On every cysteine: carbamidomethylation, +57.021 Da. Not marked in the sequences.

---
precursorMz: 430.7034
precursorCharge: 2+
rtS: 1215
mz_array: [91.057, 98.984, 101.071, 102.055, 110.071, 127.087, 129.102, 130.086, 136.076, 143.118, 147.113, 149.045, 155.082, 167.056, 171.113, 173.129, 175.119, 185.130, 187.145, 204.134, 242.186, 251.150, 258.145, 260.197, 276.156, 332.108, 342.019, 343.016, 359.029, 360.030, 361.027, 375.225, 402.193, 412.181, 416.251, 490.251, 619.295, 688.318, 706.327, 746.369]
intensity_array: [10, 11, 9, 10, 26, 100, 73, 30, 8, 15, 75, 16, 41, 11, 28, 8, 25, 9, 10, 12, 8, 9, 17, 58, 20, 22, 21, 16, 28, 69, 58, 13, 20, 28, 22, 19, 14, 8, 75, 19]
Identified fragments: y1 +K = 147.113; y2 +E = 276.156; y3 +V = 375.225; y4 +D = 490.251; y5 +E = 619.295; y6 +S = 706.327; y7++ +P = 402.193; b2 +GP = 155.082; y1-H2O = 129.102; y1-NH3 = 130.086; y2-H2O = 258.145; y6-H2O = 688.318; a2 = 127.087; SED internal = 332.108; Imm-E = 102.055
Possible identities: {"GPSEDVEK": "secure"}
Chemical formula: C35H57N9O16
Theoretical neutral mass: 859.3923 Da
Precursor mass error: -0.1 ppm
Intensity explained: 50%
Backbone bonds with an ion: 7 of 7
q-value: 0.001
Measured neutral mass: 859.392 Da

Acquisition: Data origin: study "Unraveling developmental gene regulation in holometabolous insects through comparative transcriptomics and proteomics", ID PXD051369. Species: Bombyx mori. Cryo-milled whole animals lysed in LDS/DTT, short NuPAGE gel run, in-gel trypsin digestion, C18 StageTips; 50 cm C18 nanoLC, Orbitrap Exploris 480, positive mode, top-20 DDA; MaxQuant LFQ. Sample conditions: material: whole animal; time: egg, freshly laid (white); stage: egg. Digestion enzyme: trypsin. Instrument used: Orbitrap Exploris 480. Fragmentation used: HCD.